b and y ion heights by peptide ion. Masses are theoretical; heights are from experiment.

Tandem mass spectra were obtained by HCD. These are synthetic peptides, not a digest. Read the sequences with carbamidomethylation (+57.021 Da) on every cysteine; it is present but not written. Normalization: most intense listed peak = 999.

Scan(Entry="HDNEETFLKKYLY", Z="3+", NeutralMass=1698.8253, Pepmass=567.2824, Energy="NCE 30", mass=np.array([182.081, 759.883, 625.221, 496.179, 703.341, 726.269, 253.093, 714.419, 538.313, 781.891, 873.337, 621.809, 827.503, 586.324, 295.165, 414.255, 487.789, 363.638, 986.421, 367.136, 724.377, 974.571, 313.114, 602.834, 357.713, 1075.619, 1114.516, 248.593, 458.229, 667.356, 493.714]), h=np.array([999, 629, 599, 539, 450, 450, 390, 390, 330, 300, 280, 260, 260, 230, 220, 160, 160, 150, 150, 120, 120, 90, 60, 60, 50, 40, 40, 20, 20, 20, 10]), ion=["y1", "b12²⁺", "b5", "b4", "b11²⁺", "b6", "b2", "y5", "y8²⁺", "y12²⁺", "b7", "b10²⁺", "y6", "y4", "y2", "y6²⁺", "y7²⁺", "b6²⁺", "b8", "b3", "y11²⁺", "y7", "b5²⁺", "y9²⁺", "y5²⁺", "y8", "b9", "b4²⁺", "y3", "y10²⁺", "b8²⁺"])

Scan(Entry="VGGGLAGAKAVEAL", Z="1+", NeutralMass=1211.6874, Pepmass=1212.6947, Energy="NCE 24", mass=np.array([881.520, 1081.600, 1010.563, 782.452, 711.415, 630.382, 758.441, 583.320, 829.478, 1056.605, 455.261, 701.419, 1113.626, 942.562]), h=np.array([999, 839, 769, 539, 320, 220, 180, 170, 100, 80, 40, 40, 40, 30]), ion=["b11", "b13", "b12", "b10", "b9", "y6", "y8", "b8", "y9", "y12", "b6", "y7", "y13", "y10"])

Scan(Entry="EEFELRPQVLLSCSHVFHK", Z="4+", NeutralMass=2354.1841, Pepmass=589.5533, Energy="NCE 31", mass=np.array([607.670, 650.684, 699.707, 569.975, 1001.462, 557.777, 147.113, 501.235, 259.092, 754.399, 1114.546, 614.319, 431.240, 284.172, 776.409, 914.430, 667.367, 377.703, 457.719, 530.309, 515.254, 663.853, 517.942, 334.187, 742.721, 854.459, 911.001]), h=np.array([999, 829, 619, 529, 490, 430, 400, 350, 320, 270, 270, 250, 210, 190, 180, 170, 150, 110, 110, 110, 90, 90, 60, 50, 50, 50, 40]), ion=["y15³⁺", "y16³⁺", "y17³⁺", "y14³⁺", "y8", "y9²⁺", "y1", "y8²⁺", "b2", "y6", "y9", "y10²⁺", "y3", "y2", "y13²⁺", "y7", "y5", "y6²⁺", "y7²⁺", "y4", "b8²⁺", "y11²⁺", "y13³⁺", "y5²⁺", "y18³⁺", "y14²⁺", "y15²⁺"])

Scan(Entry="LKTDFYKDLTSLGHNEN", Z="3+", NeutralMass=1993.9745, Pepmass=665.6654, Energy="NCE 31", mass=np.array([242.186, 877.405, 770.343, 570.227, 871.390, 133.061, 683.311, 506.261, 513.205, 376.146, 458.261, 769.368, 343.234, 1099.501, 768.393, 826.881, 984.474, 614.302, 562.803, 941.453, 613.327, 605.329, 695.833, 931.968, 1227.596, 810.425, 867.446, 1011.515, 262.103, 656.843, 896.488, 385.675, 436.199, 1124.599, 713.385, 1390.660, 342.159, 448.747, 741.896, 1312.678]), h=np.array([999, 739, 639, 569, 380, 310, 250, 230, 220, 190, 190, 190, 160, 160, 140, 140, 140, 120, 110, 110, 90, 80, 80, 70, 70, 60, 60, 60, 50, 50, 40, 30, 30, 30, 20, 20, 10, 10, 10, 10]), ion=["b2", "y15²⁺", "y7", "y5", "y8", "y1", "y6", "b8²⁺", "y4", "y3", "b4", "y13²⁺", "b3", "y10", "b6", "y14²⁺", "y9", "y11²⁺", "b9²⁺", "y16²⁺", "b10²⁺", "b5", "y12²⁺", "b16²⁺", "y11", "b14²⁺", "b15²⁺", "b8", "y2", "b11²⁺", "b7", "y7²⁺", "y8²⁺", "b9", "b12²⁺", "y12", "y6²⁺", "b7²⁺", "b13²⁺", "b11"])

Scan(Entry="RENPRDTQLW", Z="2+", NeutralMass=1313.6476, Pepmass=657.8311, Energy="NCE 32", mass=np.array([384.691, 555.786, 205.097, 400.194, 318.181, 499.244, 915.468, 1029.511, 327.178, 547.287, 768.375, 1158.554, 286.151, 435.215, 653.348, 869.422, 497.247]), h=np.array([999, 202, 191, 159, 149, 149, 128, 117, 85, 85, 85, 85, 74, 64, 21, 21, 11]), ion=["b6²⁺", "b9²⁺", "y1", "b3", "y2", "b8²⁺", "y7", "y8", "b5²⁺", "y4", "b6", "y9", "b2", "b7²⁺", "b5", "b7", "b4"])

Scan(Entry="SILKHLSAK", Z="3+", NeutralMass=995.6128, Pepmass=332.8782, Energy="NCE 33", mass=np.array([555.325, 305.182, 147.113, 418.266, 278.166, 683.420, 218.150, 201.123, 342.214, 398.756, 579.361, 796.504]), h=np.array([999, 829, 529, 450, 350, 330, 280, 230, 160, 140, 70, 30]), ion=["y5", "y3", "y1", "y4", "y5²⁺", "y6", "y2", "b2", "y6²⁺", "y7²⁺", "b5", "y7"])

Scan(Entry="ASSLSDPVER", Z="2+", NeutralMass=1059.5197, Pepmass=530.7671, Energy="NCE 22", mass=np.array([702.342, 500.283, 451.733, 615.310, 159.076, 902.458, 359.193, 815.426, 246.108, 495.249, 446.225, 408.217, 561.251, 175.119, 304.162]), h=np.array([999, 506, 394, 338, 253, 239, 169, 169, 141, 141, 98, 84, 84, 56, 28]), ion=["y6", "y4", "y8²⁺", "y5", "b2", "y8", "b4", "y7", "b3", "y9²⁺", "b5", "y7²⁺", "b6", "y1", "y2"])

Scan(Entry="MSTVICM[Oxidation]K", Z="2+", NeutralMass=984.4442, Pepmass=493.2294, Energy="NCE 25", mass=np.array([567.263, 767.379, 854.411, 666.331, 219.080, 454.179, 284.135, 384.193, 320.127, 294.148, 419.196, 333.669, 427.709, 147.113, 532.280]), h=np.array([999, 799, 789, 490, 400, 400, 240, 110, 100, 80, 80, 70, 50, 30, 20]), ion=["y4", "y6", "y7", "y5", "b2", "y3", "y4²⁺", "y6²⁺", "b3", "y2", "b4", "y5²⁺", "y7²⁺", "y1", "b5"])

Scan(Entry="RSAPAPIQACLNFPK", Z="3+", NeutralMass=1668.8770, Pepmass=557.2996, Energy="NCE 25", mass=np.array([483.267, 290.664, 849.429, 693.404, 977.487, 778.392, 347.206, 411.235, 244.166, 446.754, 594.316, 489.247, 618.361, 505.277, 389.699, 391.234, 425.218, 821.463, 713.867, 315.178, 147.113, 526.769, 640.332, 892.500, 1090.571, 206.619, 242.137, 412.230, 583.311]), h=np.array([999, 769, 310, 240, 220, 160, 140, 130, 120, 120, 120, 100, 80, 70, 50, 50, 50, 50, 40, 30, 20, 20, 20, 20, 20, 10, 10, 10, 10]), ion=["b5", "b6²⁺", "y7", "b7", "y8", "y6", "b7²⁺", "b8²⁺", "y2", "b9²⁺", "y10²⁺", "y8²⁺", "y5", "y4", "y6²⁺", "y3", "y7²⁺", "b8", "b13²⁺", "b3", "y1", "b10²⁺", "b12²⁺", "b9", "y9", "b4²⁺", "b5²⁺", "b4", "b11²⁺"])

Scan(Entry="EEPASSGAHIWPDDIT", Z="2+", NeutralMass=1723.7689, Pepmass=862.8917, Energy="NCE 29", mass=np.array([560.256, 259.092, 1165.527, 746.336, 979.448, 733.849, 1466.691, 866.364, 233.150, 1298.601, 1492.634, 120.066, 1211.569, 1124.537, 1369.638, 356.145, 427.182, 729.305, 746.821, 996.479, 1377.607]), h=np.array([999, 500, 481, 407, 370, 296, 278, 204, 166, 166, 166, 130, 111, 74, 74, 55, 55, 55, 55, 55, 19]), ion=["y5", "b2", "b11", "y6", "b10", "y14²⁺", "y14", "b9", "y2", "y12", "b14", "y1", "y11", "y10", "y13", "b3", "b4", "b8", "b14²⁺", "y8", "b13"])

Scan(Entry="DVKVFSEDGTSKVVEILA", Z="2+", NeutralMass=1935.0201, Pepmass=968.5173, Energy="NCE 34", mass=np.array([442.266, 343.198, 589.334, 203.139, 810.909, 696.854, 920.436, 215.103, 1293.632, 746.388, 867.451, 1165.537, 805.409, 1078.505, 676.366, 1392.701, 316.223, 1347.700, 1494.769, 647.320, 923.993]), h=np.array([999, 290, 270, 210, 170, 160, 130, 120, 110, 100, 100, 100, 90, 90, 80, 50, 40, 40, 40, 30, 30]), ion=["b4", "b3", "b5", "y2", "b15²⁺", "b13²⁺", "b8", "b2", "b12", "b14²⁺", "b16²⁺", "b11", "b7", "b10", "b6", "b13", "y3", "y13", "y14", "b12²⁺", "b17²⁺"])

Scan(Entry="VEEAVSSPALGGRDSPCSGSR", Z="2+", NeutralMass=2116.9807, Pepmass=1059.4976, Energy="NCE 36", mass=np.array([750.320, 429.198, 1368.675, 229.118, 358.161, 880.921, 175.119, 663.288, 708.836, 945.442, 752.352, 865.347, 528.266, 568.249, 795.868, 845.402, 1253.648, 624.791]), h=np.array([999, 480, 470, 450, 430, 360, 280, 210, 210, 170, 120, 120, 110, 90, 90, 90, 70, 60]), ion=["y7", "b4", "b14", "b2", "b3", "y18²⁺", "y1", "y6", "y14²⁺", "y19²⁺", "y15²⁺", "y8", "b5", "y11²⁺", "y16²⁺", "y17²⁺", "b13", "y12²⁺"])

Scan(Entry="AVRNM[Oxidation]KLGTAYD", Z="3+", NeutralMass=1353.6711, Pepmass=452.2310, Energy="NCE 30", mass=np.array([134.045, 529.792, 297.108, 588.292, 611.324, 327.214, 171.113, 716.387, 415.239, 494.274, 829.471, 443.750, 441.257, 358.697]), h=np.array([999, 270, 220, 160, 110, 100, 90, 90, 80, 80, 70, 60, 50, 40]), ion=["y1", "b10²⁺", "y2", "b5", "b11²⁺", "b3", "b2", "b6", "b7²⁺", "b9²⁺", "b7", "b8²⁺", "b4", "b6²⁺"])

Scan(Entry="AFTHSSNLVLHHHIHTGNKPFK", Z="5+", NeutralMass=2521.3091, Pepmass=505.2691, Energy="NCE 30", mass=np.array([522.620, 658.355, 726.884, 689.373, 391.234, 464.754, 783.426, 147.113, 555.643, 484.925, 791.441, 219.113, 745.326, 858.410, 928.500, 589.825, 690.393, 832.960]), h=np.array([999, 951, 856, 761, 666, 619, 619, 571, 571, 523, 523, 238, 238, 238, 238, 190, 190, 143]), ion=["y13³⁺", "y11²⁺", "y12²⁺", "y18³⁺", "y3", "y8²⁺", "y13²⁺", "y1", "y14³⁺", "y12³⁺", "y7", "b2", "b7", "b8", "y8", "y10²⁺", "y6", "y14²⁺"])